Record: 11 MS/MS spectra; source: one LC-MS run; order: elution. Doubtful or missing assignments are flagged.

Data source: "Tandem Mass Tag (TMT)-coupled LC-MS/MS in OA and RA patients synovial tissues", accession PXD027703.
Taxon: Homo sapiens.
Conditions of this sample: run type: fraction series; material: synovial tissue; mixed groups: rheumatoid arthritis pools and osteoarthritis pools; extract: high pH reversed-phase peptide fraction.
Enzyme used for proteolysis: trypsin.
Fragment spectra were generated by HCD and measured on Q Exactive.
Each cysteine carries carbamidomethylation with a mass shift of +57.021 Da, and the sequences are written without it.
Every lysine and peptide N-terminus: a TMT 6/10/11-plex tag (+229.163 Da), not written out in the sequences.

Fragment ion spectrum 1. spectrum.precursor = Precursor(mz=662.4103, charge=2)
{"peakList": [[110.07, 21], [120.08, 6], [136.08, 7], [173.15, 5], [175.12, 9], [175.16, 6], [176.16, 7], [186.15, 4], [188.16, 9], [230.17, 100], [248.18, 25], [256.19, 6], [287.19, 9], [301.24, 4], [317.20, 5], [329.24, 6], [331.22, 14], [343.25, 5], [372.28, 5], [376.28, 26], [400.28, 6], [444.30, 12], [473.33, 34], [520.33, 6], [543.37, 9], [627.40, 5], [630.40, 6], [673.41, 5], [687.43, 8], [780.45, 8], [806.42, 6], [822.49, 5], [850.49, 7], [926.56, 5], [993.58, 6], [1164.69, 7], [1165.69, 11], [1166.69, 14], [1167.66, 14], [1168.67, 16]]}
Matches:
1. LTVYSGPK selected as M+1 [confident]
Protein's organism: Homo sapiens
Measured neutral mass: 1322.806 Da (M+1 peak)
Peak identities: 136.08 = Y immonium, 230.17 = intact tag, 343.25 = b1, 376.28 = y1, 444.30 = b2, 473.33 = y2, 543.37 = b3, 780.45 = y5, 850.49 = b6

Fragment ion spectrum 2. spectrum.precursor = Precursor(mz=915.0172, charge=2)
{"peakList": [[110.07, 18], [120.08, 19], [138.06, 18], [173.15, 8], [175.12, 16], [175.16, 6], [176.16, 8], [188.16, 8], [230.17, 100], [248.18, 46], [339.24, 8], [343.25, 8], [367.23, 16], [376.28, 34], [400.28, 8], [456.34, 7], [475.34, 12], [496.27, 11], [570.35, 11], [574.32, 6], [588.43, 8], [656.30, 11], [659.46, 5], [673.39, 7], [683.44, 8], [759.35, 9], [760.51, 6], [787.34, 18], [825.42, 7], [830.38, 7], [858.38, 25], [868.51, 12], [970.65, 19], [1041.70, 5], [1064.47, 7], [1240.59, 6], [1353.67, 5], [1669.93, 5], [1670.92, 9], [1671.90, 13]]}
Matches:
1. HECMAPLTALVK selected as M+1 [confident]
Protein's organism: Homo sapiens
Measured neutral mass: 1828.020 Da (M+1 peak)
Peak identities: 110.07 = H immonium, 230.17 = intact tag, 339.24 = a1, 367.23 = b1, 376.28 = y1, 475.34 = y2, 496.27 = b2, 588.43 = y3, 656.30 = b3, 659.46 = y4, 759.35 = a4, 760.51 = y5, 787.34 = b4, 830.38 = a5, 858.38 = b5, 970.65 = y7, 1041.70 = y8, 1240.59 = b9, 1353.67 = b10

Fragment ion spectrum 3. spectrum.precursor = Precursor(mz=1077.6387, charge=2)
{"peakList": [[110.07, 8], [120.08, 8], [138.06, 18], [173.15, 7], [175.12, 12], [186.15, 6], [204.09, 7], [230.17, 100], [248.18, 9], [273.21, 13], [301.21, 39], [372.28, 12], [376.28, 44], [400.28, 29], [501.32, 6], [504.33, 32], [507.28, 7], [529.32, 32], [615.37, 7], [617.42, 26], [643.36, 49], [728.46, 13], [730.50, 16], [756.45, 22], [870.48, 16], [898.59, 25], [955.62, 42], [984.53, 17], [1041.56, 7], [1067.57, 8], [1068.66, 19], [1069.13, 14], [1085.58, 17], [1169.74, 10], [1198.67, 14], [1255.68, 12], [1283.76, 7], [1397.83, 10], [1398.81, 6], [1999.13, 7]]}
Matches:
1. AVENINNTLGPALLQK selected as M+1 [confident]
Protein's organism: Homo sapiens
Measured neutral mass: 2153.263 Da (M+1 peak)
Peak identities: 230.17 = intact tag, 273.21 = a1, 301.21 = b1, 372.28 = a2, 376.28 = y1, 400.28 = b2, 501.32 = a3, 504.33 = y2, 529.32 = b3, 615.37 = a4, 617.42 = y3, 643.36 = b4, 728.46 = a5, 730.50 = y4, 756.45 = b5, 870.48 = b6, 898.59 = y6, 955.62 = y7, 984.53 = b7, 1067.57 = b8-H2O, 1085.58 = b8, 1169.74 = y9, 1198.67 = b9, 1255.68 = b10, 1397.83 = y11

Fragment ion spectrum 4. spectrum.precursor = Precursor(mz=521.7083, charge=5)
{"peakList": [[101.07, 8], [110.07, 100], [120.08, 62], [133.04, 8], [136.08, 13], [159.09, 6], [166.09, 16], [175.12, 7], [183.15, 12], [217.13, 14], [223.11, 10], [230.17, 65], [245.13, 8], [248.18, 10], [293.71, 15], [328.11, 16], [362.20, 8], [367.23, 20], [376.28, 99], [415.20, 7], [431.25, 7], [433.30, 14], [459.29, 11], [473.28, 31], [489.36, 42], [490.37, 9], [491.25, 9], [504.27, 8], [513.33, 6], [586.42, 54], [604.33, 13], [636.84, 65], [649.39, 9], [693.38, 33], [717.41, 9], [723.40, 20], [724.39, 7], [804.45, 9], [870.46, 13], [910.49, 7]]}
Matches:
1. TCPKPDDLPFSTVVPLK selected as M+3 [fairly confident]
Protein's organism: Homo sapiens
Measured neutral mass: 2603.505 Da (M+3 peak)
Peak identities: 120.08 = F immonium, 133.04 = C(cam) immonium, 217.13 = internal PF-CO, 230.17 = intact tag, 245.13 = internal PF, 293.71 = y3++, 328.11 = internal PDD, 376.28 = y1, 473.28 = b4++, 489.36 = y2, 491.25 = b2, 586.42 = y3, 636.84 = b7++, 693.38 = b8++

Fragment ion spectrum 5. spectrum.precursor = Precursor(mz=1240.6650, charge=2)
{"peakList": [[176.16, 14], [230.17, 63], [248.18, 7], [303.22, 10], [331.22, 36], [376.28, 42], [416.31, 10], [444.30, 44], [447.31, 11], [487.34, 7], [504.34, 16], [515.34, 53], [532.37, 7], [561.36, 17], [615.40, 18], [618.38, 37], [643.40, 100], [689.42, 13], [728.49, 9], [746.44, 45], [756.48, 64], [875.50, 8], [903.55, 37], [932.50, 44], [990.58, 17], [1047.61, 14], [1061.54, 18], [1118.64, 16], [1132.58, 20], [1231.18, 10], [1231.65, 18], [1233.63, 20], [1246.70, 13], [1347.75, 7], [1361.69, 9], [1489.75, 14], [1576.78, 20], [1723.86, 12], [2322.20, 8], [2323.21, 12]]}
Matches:
1. TLAQLFSGAQTAEGEGAGGGAK selected as M+1 [confident]
Protein's organism: Homo sapiens
Measured neutral mass: 2479.315 Da (M+1 peak)
Peak identities: 230.17 = intact tag, 303.22 = a1, 331.22 = b1, 376.28 = y1, 416.31 = a2, 444.30 = b2, 447.31 = y2, 487.34 = a3, 504.34 = y3, 515.34 = b3, 561.36 = y4, 615.40 = a4, 618.38 = y5, 643.40 = b4, 689.42 = y6, 728.49 = a5, 746.44 = y7, 756.48 = b5, 903.55 = b6, 932.50 = y9, 990.58 = b7, 1047.61 = b8, 1061.54 = y10, 1118.64 = b9, 1132.58 = y11, 1231.65 = p-NH3++, 1233.63 = y12, 1246.70 = b10, 1347.75 = b11, 1361.69 = y13, 1489.75 = y15, 1576.78 = y16, 1723.86 = y17

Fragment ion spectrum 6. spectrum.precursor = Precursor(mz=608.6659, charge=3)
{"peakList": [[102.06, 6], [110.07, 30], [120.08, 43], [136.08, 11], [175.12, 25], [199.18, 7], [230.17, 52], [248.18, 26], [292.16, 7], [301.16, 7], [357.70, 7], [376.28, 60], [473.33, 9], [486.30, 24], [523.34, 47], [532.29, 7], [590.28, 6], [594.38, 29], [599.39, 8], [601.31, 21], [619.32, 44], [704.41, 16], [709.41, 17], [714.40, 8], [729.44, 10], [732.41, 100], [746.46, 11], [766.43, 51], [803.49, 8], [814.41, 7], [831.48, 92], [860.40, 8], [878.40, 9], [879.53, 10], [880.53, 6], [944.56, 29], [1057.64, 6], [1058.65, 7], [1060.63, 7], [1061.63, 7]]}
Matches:
1. M(ox)IEN(deam)GSLSFLPTLR [leaning]
Measured neutral mass: 1822.976 Da
Peak identities: 102.06 = E immonium, 120.08 = F immonium, 175.12 = y1, 230.17 = intact tag, 486.30 = y4, 599.39 = y5, 601.31 = b3-H2O, 619.32 = b3, 729.44 = y6-NH3, 746.46 = y6, 814.41 = b6-CH4SO, 860.40 = b6-H2O, 878.40 = b6

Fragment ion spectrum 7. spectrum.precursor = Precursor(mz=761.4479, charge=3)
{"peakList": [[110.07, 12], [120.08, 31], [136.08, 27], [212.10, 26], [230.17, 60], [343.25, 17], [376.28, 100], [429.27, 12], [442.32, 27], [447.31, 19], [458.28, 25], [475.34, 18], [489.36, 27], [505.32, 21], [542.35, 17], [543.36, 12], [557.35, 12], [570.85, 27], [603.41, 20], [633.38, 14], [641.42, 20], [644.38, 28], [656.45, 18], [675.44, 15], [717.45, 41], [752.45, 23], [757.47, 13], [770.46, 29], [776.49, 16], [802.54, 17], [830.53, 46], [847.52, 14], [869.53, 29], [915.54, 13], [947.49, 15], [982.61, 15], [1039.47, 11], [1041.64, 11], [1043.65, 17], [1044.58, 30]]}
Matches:
1. LDVSITGEPPPVATWLK selected as M+1 [confident]
Protein's organism: Homo sapiens
Measured neutral mass: 2281.322 Da (M+1 peak)
Peak identities: 230.17 = intact tag, 343.25 = b1, 376.28 = y1, 458.28 = b2, 489.36 = y2, 557.35 = b3, 570.85 = y8++, 644.38 = b4, 675.44 = y3, 757.47 = b5, 776.49 = y4, 847.52 = y5, 915.54 = b7, 1043.65 = y7, 1044.58 = b8

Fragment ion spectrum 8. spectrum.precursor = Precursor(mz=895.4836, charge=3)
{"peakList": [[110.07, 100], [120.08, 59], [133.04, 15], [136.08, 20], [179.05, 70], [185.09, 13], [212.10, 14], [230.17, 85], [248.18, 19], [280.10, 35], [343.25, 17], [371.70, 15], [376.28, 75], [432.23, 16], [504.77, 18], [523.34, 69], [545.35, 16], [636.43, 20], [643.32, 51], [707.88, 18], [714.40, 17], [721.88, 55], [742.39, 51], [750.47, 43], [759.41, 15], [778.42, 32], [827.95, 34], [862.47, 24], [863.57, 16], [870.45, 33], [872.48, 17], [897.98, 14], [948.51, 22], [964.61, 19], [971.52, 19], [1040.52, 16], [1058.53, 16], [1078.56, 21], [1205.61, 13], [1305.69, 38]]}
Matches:
1. DSPNVQTSFLDNTATLNIFK selected as M+1 [fairly confident]
Protein's organism: Homo sapiens
Measured neutral mass: 2683.429 Da (M+1 peak)
Peak identities: 120.08 = F immonium, 185.09 = internal SP, 212.10 = internal PN, 230.17 = intact tag, 376.28 = y1, 432.23 = b2, 523.34 = y2, 636.43 = y3, 643.32 = b4, 714.40 = a5, 742.39 = b5, 750.47 = y4, 870.45 = b6, 964.61 = y6, 971.52 = y15++, 1040.52 = b8-H2O, 1058.53 = b8, 1205.61 = b9

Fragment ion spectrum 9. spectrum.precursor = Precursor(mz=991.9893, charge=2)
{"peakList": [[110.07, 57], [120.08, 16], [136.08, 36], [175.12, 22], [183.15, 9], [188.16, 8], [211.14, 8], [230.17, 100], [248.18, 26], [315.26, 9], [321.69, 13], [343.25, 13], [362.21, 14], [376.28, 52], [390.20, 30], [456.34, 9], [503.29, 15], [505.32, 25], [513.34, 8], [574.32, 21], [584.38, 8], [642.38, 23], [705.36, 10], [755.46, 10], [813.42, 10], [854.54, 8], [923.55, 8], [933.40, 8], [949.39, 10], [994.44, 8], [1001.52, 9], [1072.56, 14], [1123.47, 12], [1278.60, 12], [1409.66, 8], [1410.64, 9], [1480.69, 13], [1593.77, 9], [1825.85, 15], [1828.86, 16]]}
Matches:
1. CLAMCEEMLGALLSR [confident]
Protein's organism: Homo sapiens
Measured neutral mass: 1981.964 Da
Peak identities: 175.12 = y1, 230.17 = intact tag, 362.21 = a1, 390.20 = b1, 503.29 = b2, 574.32 = b3, 705.36 = b4, 994.44 = b6, 1123.47 = b7, 1278.60 = y11, 1409.66 = y12, 1480.69 = y13, 1593.77 = y14

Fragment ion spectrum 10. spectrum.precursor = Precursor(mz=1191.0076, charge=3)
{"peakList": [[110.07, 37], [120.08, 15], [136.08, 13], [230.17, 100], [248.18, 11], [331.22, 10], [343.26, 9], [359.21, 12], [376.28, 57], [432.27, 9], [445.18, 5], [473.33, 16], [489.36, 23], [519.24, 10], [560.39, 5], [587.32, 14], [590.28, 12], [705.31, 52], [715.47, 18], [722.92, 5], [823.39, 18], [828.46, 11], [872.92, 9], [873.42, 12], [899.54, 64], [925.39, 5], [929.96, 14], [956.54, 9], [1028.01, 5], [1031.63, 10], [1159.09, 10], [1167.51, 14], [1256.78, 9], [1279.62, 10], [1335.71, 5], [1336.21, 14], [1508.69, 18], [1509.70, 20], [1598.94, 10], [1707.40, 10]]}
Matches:
1. ECAN(deam)GYLELLDHVLLTLQKPSPELK selected as M+2 [fairly confident]
Protein's organism: Homo sapiens
Measured neutral mass: 3570.001 Da (M+2 peak)
Peak identities: 110.07 = H immonium, 136.08 = Y immonium, 230.17 = intact tag, 331.22 = a1, 359.21 = b1, 376.28 = y1, 489.36 = y2, 519.24 = b2, 590.28 = b3, 705.31 = b4, 823.39 = b12++, 872.92 = b13++, 873.42 = b13++ 13C, 899.54 = y6, 925.39 = b6, 1028.01 = b16-NH3++, 1167.51 = b8, 1256.78 = y7, 1335.71 = b19++, 1336.21 = b19++ 13C, 1508.69 = b11, 1509.70 = b11 13C

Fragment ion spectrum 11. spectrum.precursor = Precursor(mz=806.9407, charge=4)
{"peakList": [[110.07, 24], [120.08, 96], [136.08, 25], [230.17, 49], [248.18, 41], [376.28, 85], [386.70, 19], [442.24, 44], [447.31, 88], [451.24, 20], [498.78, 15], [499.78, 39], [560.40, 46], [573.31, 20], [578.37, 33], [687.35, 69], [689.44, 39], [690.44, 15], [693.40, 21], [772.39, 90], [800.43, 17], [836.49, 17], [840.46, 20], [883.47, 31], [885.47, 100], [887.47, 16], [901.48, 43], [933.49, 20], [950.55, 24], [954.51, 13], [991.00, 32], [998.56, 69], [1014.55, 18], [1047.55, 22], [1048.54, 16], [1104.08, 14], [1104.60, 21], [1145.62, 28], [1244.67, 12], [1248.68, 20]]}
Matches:
1. CGPIDLLFVLDSSESIGLQNFEIAK selected as M+1 [fairly confident]
Protein's organism: Homo sapiens
Measured neutral mass: 3223.734 Da (M+1 peak)
Peak identities: 120.08 = F immonium, 230.17 = intact tag, 376.28 = y1, 447.31 = y2, 560.40 = y3, 689.44 = y4, 772.39 = b5, 885.47 = b6, 950.55 = y6, 998.56 = b7, 1104.60 = y18-H2O++, 1145.62 = b8